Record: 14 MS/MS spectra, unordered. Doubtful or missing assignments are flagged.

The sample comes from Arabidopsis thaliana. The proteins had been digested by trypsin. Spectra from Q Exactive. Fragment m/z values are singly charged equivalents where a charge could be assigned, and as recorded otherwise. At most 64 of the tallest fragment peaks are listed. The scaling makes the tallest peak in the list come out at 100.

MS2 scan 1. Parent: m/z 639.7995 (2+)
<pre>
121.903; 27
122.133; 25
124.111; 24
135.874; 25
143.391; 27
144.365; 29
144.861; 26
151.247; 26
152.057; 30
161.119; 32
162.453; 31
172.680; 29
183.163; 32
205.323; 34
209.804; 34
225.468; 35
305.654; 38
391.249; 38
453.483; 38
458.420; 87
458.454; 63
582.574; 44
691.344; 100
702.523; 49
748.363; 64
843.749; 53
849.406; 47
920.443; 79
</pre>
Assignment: [Acetyl]-STQATGPSSTSGR
Certainty: 90%
Chemical formula: C49H83N17O23; Intensity explained: 25%; Measured neutral mass: 1277.584 Da
Fragment matches: 691.344 [y7], 748.363 [y8], 849.406 [y9], 920.443 [y10]

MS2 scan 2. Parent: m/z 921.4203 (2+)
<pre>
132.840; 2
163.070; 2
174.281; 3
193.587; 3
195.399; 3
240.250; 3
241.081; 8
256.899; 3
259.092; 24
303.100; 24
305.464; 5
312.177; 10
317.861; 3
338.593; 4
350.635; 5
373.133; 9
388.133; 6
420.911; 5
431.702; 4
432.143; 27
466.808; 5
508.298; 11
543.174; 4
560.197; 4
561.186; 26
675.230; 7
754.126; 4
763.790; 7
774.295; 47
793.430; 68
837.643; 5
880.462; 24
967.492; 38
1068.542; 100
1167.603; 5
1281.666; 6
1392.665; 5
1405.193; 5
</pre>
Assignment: [Acetyl]-MEEENVTSSPSTPVHR
Certainty: 99%
Chemical formula: C75H120N22O30S; Intensity explained: 84%; Measured neutral mass: 1840.826 Da
Fragment matches: 241.081 [EE-18 internal], 259.092 [EE internal], 303.100 [b2], 312.177 [y2], 373.133 [EEN internal], 388.133 [EEE internal], 432.143 [b3], 508.298 [y4], 543.174 [b4-18], 561.186 [b4], 675.230 [b5], 774.295 [b6], 793.430 [y7], 880.462 [y8], 967.492 [y9], 1068.542 [y10], 1167.603 [y11]

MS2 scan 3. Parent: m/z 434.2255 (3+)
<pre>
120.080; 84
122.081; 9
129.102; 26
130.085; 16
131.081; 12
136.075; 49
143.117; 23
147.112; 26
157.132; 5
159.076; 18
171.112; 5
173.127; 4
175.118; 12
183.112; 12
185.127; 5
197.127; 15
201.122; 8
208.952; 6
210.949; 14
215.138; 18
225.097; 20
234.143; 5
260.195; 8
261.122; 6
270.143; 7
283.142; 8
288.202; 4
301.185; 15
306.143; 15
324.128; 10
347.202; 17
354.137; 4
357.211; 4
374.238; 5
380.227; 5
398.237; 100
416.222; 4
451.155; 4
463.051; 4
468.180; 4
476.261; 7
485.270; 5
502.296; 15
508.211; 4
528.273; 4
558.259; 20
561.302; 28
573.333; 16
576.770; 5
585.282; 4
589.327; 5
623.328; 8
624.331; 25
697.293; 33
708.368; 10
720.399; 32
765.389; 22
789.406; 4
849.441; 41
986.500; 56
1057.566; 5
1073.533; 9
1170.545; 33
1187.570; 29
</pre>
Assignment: LNSHEFAQNLK
Certainty: 99%
Chemical formula: C57H89N17O18; Intensity explained: 41%; Measured neutral mass: 1299.655 Da
Fragment matches: 120.080 [imm(F)], 129.102 [y1-18], 130.085 [y1-17], 147.112 [y1], 260.195 [y2], 354.137 [SHE internal], 357.211 [y3-17], 374.238 [y3], 416.222 [y7-18(2+)], 468.180 [NSHE internal], 485.270 [y4-17], 502.296 [y4], 573.333 [y5], 585.282 [y10-18(2+)], 720.399 [y6], 849.441 [y7], 986.500 [y8], 1073.533 [y9], 1170.545 [y10-17], 1187.570 [y10]

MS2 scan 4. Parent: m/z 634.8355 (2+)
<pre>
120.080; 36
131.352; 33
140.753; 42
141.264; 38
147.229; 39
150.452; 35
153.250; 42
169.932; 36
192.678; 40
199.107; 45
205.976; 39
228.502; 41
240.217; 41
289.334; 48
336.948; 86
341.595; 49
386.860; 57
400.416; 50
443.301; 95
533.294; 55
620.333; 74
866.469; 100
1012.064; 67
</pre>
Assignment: GFPTFVSSLASR
Certainty: 90%
Chemical formula: C58H89N15O17; Intensity explained: 22%; Measured neutral mass: 1267.656 Da
Fragment matches: 120.080 [imm(F)], 533.294 [y5], 620.333 [y6], 866.469 [y8]

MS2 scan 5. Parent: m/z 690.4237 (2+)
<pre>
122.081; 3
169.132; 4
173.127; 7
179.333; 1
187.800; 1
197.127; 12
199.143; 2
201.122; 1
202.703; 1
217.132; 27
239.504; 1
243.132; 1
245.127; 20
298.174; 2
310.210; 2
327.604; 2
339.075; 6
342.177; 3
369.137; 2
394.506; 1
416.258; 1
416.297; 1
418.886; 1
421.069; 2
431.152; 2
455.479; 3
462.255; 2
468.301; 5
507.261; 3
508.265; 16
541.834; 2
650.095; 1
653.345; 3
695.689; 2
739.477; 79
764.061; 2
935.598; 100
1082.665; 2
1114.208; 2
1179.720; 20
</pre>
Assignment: SLPFPVPLLAVAR
Certainty: 90%
Chemical formula: C67H110N16O15; Intensity explained: 82%; Measured neutral mass: 1378.833 Da
Fragment matches: 169.132 [PV-28 internal], 173.127 [a2], 197.127 [PV internal], 201.122 [b2], 217.132 [PF-28 internal], 245.127 [PF internal], 298.174 [b3], 310.210 [VPL internal], 342.177 [PFP internal], 416.258 [y4], 468.301 [y9(2+)], 541.834 [y10(2+)], 739.477 [y7], 935.598 [y9], 1082.665 [y10], 1179.720 [y11]

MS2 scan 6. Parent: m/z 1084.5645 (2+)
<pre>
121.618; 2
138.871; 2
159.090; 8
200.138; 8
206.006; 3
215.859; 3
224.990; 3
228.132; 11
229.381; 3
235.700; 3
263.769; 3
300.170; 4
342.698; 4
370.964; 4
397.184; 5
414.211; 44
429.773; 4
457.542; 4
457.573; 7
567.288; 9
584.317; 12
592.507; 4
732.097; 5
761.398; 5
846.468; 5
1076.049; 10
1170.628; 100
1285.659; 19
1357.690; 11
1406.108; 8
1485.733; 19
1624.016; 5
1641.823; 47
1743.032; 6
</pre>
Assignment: QVWLGVEADPLAQSDDLLAK
Certainty: 90%
Chemical formula: C97H154N24O32; Intensity explained: 77%; Measured neutral mass: 2167.114 Da
Fragment matches: 159.090 [imm(W)], 200.138 [a2], 228.132 [b2], 300.170 [WL internal], 397.184 [b3-17], 414.211 [b3], 567.288 [b5-17], 584.317 [b5], 761.398 [y7], 1076.049 [precursor-17(2+)], 1170.628 [y11], 1285.659 [y12], 1485.733 [y14], 1641.823 [y16]

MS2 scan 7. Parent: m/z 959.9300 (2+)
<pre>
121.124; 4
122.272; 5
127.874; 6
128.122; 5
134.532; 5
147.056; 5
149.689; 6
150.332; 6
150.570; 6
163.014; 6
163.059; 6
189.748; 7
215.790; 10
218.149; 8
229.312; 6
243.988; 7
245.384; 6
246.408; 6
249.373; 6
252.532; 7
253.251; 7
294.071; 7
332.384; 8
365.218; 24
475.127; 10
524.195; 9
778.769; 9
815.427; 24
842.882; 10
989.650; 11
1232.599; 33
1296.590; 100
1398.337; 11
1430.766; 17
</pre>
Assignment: GSTDYVGM[Oxidation]NYYTSVFAK
Certainty: 90%
Chemical formula: C86H123N19O29S; Intensity explained: 41%; Measured neutral mass: 1917.845 Da
Fragment matches: 218.149 [y2], 365.218 [y3], 524.195 [b5], 815.427 [y7], 1296.590 [y11]

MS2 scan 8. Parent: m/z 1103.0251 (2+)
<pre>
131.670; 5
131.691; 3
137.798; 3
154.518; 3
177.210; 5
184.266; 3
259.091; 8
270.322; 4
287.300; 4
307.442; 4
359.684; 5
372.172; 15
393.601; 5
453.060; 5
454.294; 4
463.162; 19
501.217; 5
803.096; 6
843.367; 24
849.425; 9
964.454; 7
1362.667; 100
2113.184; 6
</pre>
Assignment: [Acetyl]-SIEEENVPTTVDSGAADTTVK
Certainty: 90%
Chemical formula: C91H149N23O40; Intensity explained: 66%; Measured neutral mass: 2204.036 Da
Fragment matches: 259.091 [EE internal], 372.172 [b3], 501.217 [b4], 843.367 [b7], 849.425 [y9], 964.454 [y10], 1362.667 [y14]

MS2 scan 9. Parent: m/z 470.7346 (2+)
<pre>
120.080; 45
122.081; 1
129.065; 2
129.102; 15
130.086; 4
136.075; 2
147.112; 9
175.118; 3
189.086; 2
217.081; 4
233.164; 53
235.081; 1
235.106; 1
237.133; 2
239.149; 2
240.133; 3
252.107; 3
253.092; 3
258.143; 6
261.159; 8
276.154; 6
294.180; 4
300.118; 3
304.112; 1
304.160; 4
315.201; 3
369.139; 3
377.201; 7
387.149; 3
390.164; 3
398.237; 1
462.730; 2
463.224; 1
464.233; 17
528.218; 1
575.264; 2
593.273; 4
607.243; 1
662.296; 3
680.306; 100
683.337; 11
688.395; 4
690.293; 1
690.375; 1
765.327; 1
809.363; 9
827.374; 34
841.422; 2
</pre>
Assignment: LFSESTEK
Certainty: 99%
Chemical formula: C41H65N9O16; Intensity explained: 82%; Measured neutral mass: 939.455 Da
Fragment matches: 120.080 [imm(F)], 129.102 [y1-18], 130.086 [y1-17], 147.112 [y1], 189.086 [ST internal], 217.081 [SE internal], 233.164 [a2], 235.106 [FS internal], 258.143 [y2-18], 261.159 [b2], 276.154 [y2], 304.112 [SES internal], 377.201 [y3], 464.233 [y4], 575.264 [y5-18], 593.273 [y5], 662.296 [y6-18], 680.306 [y6], 809.363 [y7-18], 827.374 [y7]

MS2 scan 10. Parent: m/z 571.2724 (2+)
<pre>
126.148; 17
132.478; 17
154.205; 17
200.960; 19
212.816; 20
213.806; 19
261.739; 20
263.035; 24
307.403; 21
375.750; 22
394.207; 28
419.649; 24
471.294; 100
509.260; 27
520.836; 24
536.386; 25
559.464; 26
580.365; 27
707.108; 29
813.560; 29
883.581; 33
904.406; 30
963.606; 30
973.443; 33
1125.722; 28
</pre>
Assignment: APEEDPVQEK
Certainty: 60%
Measured neutral mass: 1140.530 Da
Fragment matches: 973.443 [y8]

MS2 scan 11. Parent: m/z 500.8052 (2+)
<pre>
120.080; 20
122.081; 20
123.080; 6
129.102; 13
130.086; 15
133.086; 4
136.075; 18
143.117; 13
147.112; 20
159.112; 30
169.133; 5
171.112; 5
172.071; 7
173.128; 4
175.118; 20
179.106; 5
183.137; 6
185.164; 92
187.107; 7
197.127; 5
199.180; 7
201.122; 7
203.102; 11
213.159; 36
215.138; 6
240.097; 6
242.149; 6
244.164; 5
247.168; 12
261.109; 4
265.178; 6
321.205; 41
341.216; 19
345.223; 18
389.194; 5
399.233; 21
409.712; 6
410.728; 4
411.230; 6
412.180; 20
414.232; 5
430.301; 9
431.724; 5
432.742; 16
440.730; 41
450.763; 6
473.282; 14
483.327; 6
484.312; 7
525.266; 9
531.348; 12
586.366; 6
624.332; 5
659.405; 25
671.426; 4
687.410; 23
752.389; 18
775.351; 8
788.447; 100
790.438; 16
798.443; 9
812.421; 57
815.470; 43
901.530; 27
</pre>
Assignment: VLEQTALVK
Certainty: 99%
Chemical formula: C45H81N11O14; Intensity explained: 39%; Measured neutral mass: 999.596 Da
Fragment matches: 129.102 [y1-18], 130.086 [y1-17], 147.112 [y1], 185.164 [a2], 213.159 [b2], 321.205 [y6-18(2+)], 414.232 [QTAL internal], 430.301 [y4], 531.348 [y5], 624.332 [b6-18], 659.405 [y6], 788.447 [y7], 901.530 [y8]

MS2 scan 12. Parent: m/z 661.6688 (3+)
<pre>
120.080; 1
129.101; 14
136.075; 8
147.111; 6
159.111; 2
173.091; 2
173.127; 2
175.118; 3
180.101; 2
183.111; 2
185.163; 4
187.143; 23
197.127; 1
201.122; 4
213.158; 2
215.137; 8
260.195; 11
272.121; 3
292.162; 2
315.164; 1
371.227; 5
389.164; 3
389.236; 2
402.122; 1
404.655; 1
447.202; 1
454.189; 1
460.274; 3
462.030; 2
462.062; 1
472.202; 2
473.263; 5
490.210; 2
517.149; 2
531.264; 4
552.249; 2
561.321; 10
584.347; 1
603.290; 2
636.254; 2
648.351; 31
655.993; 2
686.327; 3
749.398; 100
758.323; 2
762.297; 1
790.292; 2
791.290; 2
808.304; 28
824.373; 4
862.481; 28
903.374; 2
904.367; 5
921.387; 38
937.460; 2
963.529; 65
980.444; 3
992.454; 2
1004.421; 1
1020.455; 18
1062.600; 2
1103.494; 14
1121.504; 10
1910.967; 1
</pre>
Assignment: YKDNDGDLVTITSTAELK
Certainty: 99%
Chemical formula: C85H139N21O33; Intensity explained: 90%; Measured neutral mass: 1981.985 Da
Fragment matches: 129.101 [y1-18], 136.075 [imm(Y)], 147.111 [y1], 173.091 [TA internal], 173.127 [VT-28 internal], 183.111 [VT-18 internal], 185.163 [LV-28 internal], 187.143 [TI-28 internal], 197.127 [TI-18 internal], 201.122 [VT internal], 213.158 [LV internal], 215.137 [TI internal], 260.195 [y2], 292.162 [b2], 371.227 [y3-18], 389.164 [STAE internal], 389.236 [y3], 402.122 [DNDG internal], 404.655 [b7(2+)], 460.274 [y4], 473.263 [y9-18(2+)], 552.249 [b10-18(2+)], 561.321 [y5], 636.254 [b5], 648.351 [y6], 655.993 [precursor-17(3+)], 749.398 [y7], 790.292 [b7-18], 808.304 [b7], 862.481 [y8], 903.374 [b8-18], 904.367 [b8-17], 921.387 [b8], 963.529 [y9], 992.454 [a9], 1020.455 [b9], 1062.600 [y10], 1103.494 [b10-18], 1121.504 [b10]

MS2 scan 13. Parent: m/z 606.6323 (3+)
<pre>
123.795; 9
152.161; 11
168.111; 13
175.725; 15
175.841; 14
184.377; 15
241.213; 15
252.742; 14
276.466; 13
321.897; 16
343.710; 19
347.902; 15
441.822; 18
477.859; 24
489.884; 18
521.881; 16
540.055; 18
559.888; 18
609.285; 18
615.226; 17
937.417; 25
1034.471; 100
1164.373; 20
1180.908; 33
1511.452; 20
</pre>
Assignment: LVEEEALPAEQADEFK
Certainty: 60%
Measured neutral mass: 1816.875 Da
Fragment matches: 609.285 [y5], 937.417 [y8], 1034.471 [y9]

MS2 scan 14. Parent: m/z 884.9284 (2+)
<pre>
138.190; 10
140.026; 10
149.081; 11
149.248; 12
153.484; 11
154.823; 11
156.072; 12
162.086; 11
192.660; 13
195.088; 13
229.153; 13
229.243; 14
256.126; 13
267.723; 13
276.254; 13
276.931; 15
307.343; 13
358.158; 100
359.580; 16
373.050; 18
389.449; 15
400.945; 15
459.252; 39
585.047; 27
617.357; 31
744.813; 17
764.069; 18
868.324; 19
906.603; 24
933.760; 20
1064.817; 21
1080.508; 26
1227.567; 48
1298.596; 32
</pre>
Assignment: IEDIAFSTANQQFER
Certainty: 90%
Chemical formula: C77H117N21O27; Intensity explained: 30%; Measured neutral mass: 1767.842 Da
Fragment matches: 358.158 [b3], 1080.508 [y9], 1227.567 [y10], 1298.596 [y11]